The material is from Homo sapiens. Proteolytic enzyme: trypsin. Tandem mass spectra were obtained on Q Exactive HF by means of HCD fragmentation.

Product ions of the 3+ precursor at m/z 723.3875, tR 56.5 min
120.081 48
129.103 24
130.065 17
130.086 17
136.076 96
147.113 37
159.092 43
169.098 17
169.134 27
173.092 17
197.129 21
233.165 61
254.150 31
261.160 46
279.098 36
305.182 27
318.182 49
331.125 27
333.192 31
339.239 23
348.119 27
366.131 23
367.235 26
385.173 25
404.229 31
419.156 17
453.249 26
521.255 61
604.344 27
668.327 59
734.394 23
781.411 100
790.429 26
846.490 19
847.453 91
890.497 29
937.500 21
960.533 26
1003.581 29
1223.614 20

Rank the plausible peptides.
IFGYPVGIVGNNGVLFSESAK
Confidence: 0.99
Close rivals: nothing close

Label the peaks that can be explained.
  120.081 imm(F)
  129.103 y1-H2O
  130.086 y1-NH3
  136.076 imm(Y)
  147.113 y1
  169.134 int. PV-CO
  197.129 int. PV
  233.165 a2
  254.150 int. PVG
  261.160 b2
  305.182 y3
  318.182 b3
  367.235 int. PVGI
  521.255 y5
  668.327 y6
  734.394 b7
  781.411 y7
  937.500 y9

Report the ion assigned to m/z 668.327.
The annotation at m/z 668.327 is y6, which stands for the last 6 residues (FSESAK), charge 1+.

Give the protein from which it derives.
Methylcrotonoyl-CoA carboxylase beta chain, mitochondrial (MCCC2, Q9HCC0), residues 362 to 382.

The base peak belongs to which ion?
The ion y7 gives the peak at m/z 781.411; it corresponds to the last 7 residues (LFSESAK), charge 1+.